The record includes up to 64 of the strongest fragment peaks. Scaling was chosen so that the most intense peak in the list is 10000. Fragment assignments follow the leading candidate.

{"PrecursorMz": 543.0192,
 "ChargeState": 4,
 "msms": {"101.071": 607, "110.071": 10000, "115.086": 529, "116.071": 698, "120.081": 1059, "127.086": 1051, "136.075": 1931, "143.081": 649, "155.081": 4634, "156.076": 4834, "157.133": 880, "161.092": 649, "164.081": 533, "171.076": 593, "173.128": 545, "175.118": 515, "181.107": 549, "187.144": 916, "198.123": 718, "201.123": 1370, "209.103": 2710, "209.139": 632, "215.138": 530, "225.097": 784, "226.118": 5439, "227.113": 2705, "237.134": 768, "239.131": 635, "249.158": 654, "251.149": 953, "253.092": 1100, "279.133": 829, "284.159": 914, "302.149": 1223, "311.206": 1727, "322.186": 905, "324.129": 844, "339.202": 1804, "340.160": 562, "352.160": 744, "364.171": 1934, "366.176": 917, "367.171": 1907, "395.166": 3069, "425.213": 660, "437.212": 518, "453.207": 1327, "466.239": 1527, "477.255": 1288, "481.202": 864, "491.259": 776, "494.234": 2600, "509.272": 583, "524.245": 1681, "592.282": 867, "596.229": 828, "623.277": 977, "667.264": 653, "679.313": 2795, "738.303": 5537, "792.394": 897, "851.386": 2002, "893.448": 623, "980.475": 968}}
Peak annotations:
  156.076 y1 +H
  227.113 y2 +A
  364.171 y3 +H
  477.255 y4 +L
  239.131 y4^2
  592.282 y5 +D
  679.313 y6 +S
  340.160 y6^2
  792.394 y7 +L
  893.448 y8 +T
  980.475 y9 +S
  143.081 b2 +AA
  395.166 b4 +DH
  494.234 b5 +V
  623.277 b6 +E
  738.303 b7 +D
  851.386 b8 +L
  209.103 y2-H2O
  115.086 a2
  367.171 a4
  466.239 a5
  127.086 internal PG-CO
  155.081 internal PG
  173.128 internal LS-CO
  187.144 internal TL-CO
  201.123 internal LS
  209.139 internal HV-CO
  215.138 internal TL
  225.097 internal DH-CO
  226.118 internal PGA
  237.134 internal HV
  251.149 internal LH
  253.092 internal DH
  322.186 internal LHA
  324.129 internal ADH
  339.202 internal LPGA
  352.160 internal DHV
  366.176 internal HVE
  437.212 internal DLHA
  453.207 internal SDLH
  481.202 internal DHVE
  110.071 immonium H
Peptide call: AADHVEDLPGALSTLSDLHAH (confidence 0.99)
Mods: none
Elemental formula: C93H145N27O33
Mass error: -1.0 ppm
Matched intensity: 80%
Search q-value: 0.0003
Peptide ends: one end was not made by the enzyme

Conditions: Organism: Rattus norvegicus. The sample: method: nanoLC-MS/MS, data-dependent acquisition, label-free. Peptides were generated by digestion with trypsin.